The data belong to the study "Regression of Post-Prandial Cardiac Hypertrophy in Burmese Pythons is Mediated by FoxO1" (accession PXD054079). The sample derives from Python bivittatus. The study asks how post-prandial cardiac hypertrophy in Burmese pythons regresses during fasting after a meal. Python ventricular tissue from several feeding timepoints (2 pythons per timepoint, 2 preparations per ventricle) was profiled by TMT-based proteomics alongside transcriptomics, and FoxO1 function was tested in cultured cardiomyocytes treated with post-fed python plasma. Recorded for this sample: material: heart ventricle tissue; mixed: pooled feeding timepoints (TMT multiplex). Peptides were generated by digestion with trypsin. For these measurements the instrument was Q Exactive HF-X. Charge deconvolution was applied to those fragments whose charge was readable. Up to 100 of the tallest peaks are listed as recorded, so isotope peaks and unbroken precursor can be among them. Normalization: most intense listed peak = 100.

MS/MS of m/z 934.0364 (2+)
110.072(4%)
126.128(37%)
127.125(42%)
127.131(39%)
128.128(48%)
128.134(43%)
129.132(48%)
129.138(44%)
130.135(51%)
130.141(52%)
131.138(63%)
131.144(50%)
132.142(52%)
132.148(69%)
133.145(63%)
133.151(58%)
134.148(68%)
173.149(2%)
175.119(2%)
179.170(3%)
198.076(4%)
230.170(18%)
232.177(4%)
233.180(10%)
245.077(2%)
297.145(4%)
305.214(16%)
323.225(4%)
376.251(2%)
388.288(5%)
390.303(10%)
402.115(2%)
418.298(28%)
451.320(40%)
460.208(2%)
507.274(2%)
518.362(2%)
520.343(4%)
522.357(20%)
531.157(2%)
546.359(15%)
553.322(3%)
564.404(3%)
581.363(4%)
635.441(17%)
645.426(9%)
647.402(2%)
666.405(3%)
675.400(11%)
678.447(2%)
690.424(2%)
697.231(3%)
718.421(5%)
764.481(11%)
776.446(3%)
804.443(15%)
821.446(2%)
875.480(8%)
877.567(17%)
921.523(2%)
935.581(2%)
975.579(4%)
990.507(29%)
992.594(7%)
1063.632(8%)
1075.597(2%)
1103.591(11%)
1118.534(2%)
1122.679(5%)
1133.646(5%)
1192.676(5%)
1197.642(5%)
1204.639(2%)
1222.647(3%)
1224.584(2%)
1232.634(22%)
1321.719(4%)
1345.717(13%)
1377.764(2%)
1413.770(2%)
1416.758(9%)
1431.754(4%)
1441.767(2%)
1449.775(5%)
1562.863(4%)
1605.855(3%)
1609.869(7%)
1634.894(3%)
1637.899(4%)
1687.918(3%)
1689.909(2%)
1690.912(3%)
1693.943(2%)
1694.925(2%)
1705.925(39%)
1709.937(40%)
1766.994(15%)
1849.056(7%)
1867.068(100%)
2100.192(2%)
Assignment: (tmtpro)-LQEEADLELAK(tmtpro)
Probability: 0.99
Alternative assignments: none
Modifications: a TMTpro tag on the N-terminus and a TMTpro tag on K11 | Precursor error: -0.7 ppm | Matched intensity: 82% | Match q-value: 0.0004 | Source protein: Eukaryotic translation initiation factor 3 subunit J (EIF3J, A0A9F2RDW2) | Measured neutral mass: 1866.058 Da | Stretches of unproven order: none
Explained peaks: 451.320 (y1), 522.357 (y2), 635.441 (y3), 764.481 (y4), 877.567 (y5), 992.594 (y6), 1063.632 (y7), 1192.676 (y8), 1321.719 (y9), 1449.775 (y10), 418.298 (b1), 546.359 (b2), 675.400 (b3), 804.443 (b4), 875.480 (b5), 990.507 (b6), 1103.591 (b7), 1232.634 (b8), 1345.717 (b9), 1416.758 (b10), 1431.754 (y10-H2O), 390.303 (a1), 518.362 (a2), 647.402 (a3), 776.446 (a4), 1075.597 (a7), 1204.639 (a8), 1867.068 (prec), 305.214 (intact tag), 126.128 (reporter ion), 127.125 (reporter ion), 127.131 (reporter ion), 128.128 (reporter ion), 128.134 (reporter ion), 129.132 (reporter ion), 129.138 (reporter ion), 130.135 (reporter ion), 130.141 (reporter ion), 131.138 (reporter ion), 131.144 (reporter ion), 132.142 (reporter ion), 132.148 (reporter ion), 133.145 (reporter ion), 133.151 (reporter ion), 134.148 (reporter ion)